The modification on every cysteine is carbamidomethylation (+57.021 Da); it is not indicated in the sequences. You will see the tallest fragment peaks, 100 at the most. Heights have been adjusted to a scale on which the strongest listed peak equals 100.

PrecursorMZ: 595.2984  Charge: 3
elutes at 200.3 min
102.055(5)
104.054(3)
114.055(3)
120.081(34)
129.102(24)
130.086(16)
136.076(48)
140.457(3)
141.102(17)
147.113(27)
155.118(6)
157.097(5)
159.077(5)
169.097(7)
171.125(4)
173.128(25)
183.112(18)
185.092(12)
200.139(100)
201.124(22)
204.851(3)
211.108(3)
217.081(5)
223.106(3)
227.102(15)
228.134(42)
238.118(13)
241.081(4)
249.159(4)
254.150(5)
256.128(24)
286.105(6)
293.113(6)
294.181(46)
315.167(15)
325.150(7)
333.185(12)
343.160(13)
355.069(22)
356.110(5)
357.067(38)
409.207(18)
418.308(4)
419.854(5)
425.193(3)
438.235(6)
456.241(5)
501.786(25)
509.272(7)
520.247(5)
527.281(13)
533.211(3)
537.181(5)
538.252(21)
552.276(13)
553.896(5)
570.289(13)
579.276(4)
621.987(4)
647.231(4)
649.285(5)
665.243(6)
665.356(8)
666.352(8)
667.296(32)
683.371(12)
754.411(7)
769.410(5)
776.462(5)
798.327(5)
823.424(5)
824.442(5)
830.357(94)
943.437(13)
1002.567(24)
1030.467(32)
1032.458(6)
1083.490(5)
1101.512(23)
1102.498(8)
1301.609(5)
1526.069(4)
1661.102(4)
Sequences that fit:
#1 NISPASLASLYEEDFK (99%)
Calculated monoisotopic mass: 1782.8676 Da; Precursor error: +3.2 ppm; Intensity explained: 74%; Backbone bonds with an ion: 13 of 15; Measured neutral mass: 1782.873 Da; Order taken from the database: N1-I2, P4-A5
Peak identities: {"immonium E": 102.055, "immonium F": 120.081, "y1-H2O": 129.102, "y1-NH3": 130.086, "immonium Y": 136.076, "int(PA-CO)": 141.102, "y1": 147.113, "int(SP-CO)": 157.097, "int(AS)": 159.077, "int(PA)": 169.097, "int(IS-CO)": 173.128, "int(IS-H2O)": 183.112, "int(SP)": 185.092, "a2": 200.139, "int(IS)": 201.124, "b2-NH3": 211.108, "b2": 228.134, "int(SPA-H2O)": 238.118, "int(SPA)": 256.128, "int(YE)": 293.113, "y2": 294.181, "b3": 315.167, "int(SPAS)": 343.160, "y3": 409.207, "y4-H2O": 520.247, "int(PASLAS)": 527.281, "int(YEED)": 537.181, "y4": 538.252, "b6-H2O": 552.276, "b6": 570.289, "y5-H2O": 649.285, "b7-H2O": 665.356, "b7-NH3": 666.352, "y5": 667.296, "b7": 683.371, "b8": 754.411, "b9-H2O": 823.424, "y6": 830.357, "y7": 943.437, "y8": 1030.467, "y9-H2O": 1083.490, "y9": 1101.512, "y11": 1301.609}

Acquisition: The sample was sourced from Homo sapiens. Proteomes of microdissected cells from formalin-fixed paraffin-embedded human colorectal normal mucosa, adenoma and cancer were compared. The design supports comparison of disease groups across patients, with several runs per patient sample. Experimental condition: material: colorectal tissue, microdissected cells (FFPE); clinical group: cancer. Precursors were fragmented using HCD.